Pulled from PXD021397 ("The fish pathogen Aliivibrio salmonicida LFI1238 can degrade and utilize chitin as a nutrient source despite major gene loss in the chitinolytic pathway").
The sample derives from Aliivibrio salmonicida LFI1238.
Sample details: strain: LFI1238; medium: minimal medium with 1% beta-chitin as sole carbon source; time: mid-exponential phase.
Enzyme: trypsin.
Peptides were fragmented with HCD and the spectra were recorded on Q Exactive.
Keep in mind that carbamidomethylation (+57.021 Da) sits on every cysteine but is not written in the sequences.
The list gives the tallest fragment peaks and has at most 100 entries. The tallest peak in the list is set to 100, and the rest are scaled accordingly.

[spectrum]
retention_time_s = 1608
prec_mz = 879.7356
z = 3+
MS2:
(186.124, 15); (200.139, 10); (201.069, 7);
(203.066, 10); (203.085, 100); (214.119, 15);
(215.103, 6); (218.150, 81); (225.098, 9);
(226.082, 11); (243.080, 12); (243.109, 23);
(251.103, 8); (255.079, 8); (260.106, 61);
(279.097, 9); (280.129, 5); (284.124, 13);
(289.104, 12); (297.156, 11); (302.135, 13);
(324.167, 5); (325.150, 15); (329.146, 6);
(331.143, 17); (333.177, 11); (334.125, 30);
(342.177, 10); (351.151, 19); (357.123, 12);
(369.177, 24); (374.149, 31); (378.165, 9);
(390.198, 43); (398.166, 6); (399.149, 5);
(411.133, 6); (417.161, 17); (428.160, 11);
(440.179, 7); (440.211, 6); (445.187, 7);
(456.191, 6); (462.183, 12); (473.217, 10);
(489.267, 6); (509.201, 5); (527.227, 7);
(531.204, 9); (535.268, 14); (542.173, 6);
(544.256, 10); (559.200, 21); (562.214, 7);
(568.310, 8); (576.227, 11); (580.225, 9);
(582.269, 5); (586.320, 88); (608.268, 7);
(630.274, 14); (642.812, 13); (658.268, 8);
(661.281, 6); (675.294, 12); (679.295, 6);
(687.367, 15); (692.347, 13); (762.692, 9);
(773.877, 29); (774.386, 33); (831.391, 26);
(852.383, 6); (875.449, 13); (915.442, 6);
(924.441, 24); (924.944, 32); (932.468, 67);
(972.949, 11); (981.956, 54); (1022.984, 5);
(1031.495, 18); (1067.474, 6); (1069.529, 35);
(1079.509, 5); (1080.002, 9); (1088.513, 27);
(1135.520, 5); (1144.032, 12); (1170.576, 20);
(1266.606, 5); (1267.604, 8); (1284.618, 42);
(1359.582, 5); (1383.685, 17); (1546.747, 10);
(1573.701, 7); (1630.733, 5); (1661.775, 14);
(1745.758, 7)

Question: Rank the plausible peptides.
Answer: MAMQNVDSVDYVNTHGTSTPVGDAK
Est. probability: 99%
Not ruled out: n/a

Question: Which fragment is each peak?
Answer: 218.15 y2, 333.18 y3, 390.20 y4, 489.27 y5, 586.32 y6, 687.37 y7, 875.45 y9, 932.47 y10, 1069.53 y11, 535.27 y11^2, 1170.58 y12, 1284.62 y13, 642.81 y13^2, 1383.69 y14, 692.35 y14^2, 1546.75 y15, 773.88 y15^2, 1661.78 y16, 831.39 y16^2, 924.44 y18^2, 981.96 y19^2, 1031.50 y20^2, 1088.51 y21^2, 203.09 b2, 334.13 b3, 462.18 b4, 576.23 b5, 675.29 b6, 200.14 y2-H2O, 568.31 y6-H2O, 915.44 y10-NH3, 1266.61 y13-H2O, 972.95 y19-H2O^2, 1022.98 y20-NH3^2, 1079.51 y21-H2O^2, 1080.00 y21-NH3^2, 559.20 b5-NH3, 658.27 b6-NH3, 186.12 internal-NV-CO, 203.07 internal-DS, 214.12 internal-NV, 215.10 internal-VD, 243.11 internal-QN, 251.10 internal-DY-CO, 260.11 internal-MQ, 279.10 internal-DY, 284.12 internal-VDS-H2O, 302.14 internal-VDS, 329.15 internal-NVD, 331.14 internal-AMQ, 342.18 internal-QNV, 369.18 internal-PVGD, 374.15 internal-MQN, 378.17 internal-VDY, 417.16 internal-DSVD, 440.21 internal-PVGDA, 445.19 internal-AMQN, 473.22 internal-MQNV, 924.94 y18^2 M+1, 1267.60 y13-H2O M+1

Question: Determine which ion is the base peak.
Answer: m/z 203.085, ion b2, the first 2 residues (MA), charge 1+.

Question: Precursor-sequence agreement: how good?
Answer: m/z calculated: 879.7355. Resulting error: +0.1 ppm.